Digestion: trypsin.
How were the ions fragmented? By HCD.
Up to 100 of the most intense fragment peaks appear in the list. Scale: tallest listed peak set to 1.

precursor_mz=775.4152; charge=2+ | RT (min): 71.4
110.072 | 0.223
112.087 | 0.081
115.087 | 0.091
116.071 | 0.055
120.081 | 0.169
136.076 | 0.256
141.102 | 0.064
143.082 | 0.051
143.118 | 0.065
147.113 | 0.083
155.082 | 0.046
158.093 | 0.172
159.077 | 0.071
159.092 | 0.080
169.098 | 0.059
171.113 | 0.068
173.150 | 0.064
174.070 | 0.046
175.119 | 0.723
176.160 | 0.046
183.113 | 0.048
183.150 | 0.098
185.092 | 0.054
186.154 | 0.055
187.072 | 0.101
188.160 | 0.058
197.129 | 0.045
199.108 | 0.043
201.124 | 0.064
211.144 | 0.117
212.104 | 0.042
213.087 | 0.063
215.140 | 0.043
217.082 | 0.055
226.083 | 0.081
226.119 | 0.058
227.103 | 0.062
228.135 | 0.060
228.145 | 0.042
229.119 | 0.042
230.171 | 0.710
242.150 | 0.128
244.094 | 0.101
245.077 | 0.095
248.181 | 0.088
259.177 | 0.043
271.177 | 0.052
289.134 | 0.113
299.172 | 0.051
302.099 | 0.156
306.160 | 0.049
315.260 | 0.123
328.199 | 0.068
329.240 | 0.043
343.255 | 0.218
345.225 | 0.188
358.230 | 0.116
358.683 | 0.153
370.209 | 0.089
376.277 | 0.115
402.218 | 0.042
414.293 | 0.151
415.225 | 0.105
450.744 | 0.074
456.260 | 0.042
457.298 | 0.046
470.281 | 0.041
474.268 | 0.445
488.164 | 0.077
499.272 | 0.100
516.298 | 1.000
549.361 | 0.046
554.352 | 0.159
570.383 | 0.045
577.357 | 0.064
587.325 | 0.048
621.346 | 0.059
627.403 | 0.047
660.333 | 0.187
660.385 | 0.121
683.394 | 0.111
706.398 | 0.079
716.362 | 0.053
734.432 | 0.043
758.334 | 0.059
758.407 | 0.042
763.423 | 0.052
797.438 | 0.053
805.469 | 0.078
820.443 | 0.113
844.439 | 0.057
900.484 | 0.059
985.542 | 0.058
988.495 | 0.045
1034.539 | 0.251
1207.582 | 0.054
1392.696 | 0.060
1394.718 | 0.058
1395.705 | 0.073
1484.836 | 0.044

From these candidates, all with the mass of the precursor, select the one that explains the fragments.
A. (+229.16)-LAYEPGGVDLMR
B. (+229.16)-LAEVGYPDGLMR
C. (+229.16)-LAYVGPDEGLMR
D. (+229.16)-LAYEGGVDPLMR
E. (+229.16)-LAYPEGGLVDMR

The peptide is (+229.16)-LAYEGGVDPLMR (D). b and y ions matched to peaks: 8 for A, 5 for B, 6 for C, 12 for D and 6 for E.

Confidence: 99%
Identified fragments: 516.298 (y4); 175.119 (y1); 230.171 (tag ion); 136.076 (immonium Y); 1034.539 (b8); 343.255 (b1); 158.093 (y1-NH3); 414.293 (b2); 315.260 (a1); 820.443 (b6); 289.134 (y2-NH3); 244.094 (internal-EGG); 499.272 (y4-NH3); 112.087 (immonium R-NH3); 226.083 (internal-EGG-H2O); 706.398 (b4); 577.357 (b3); 844.439 (y8); 1207.582 (y11); 763.423 (b5); 306.160 (y2); 549.361 (a3); 402.218 (y3-NH3)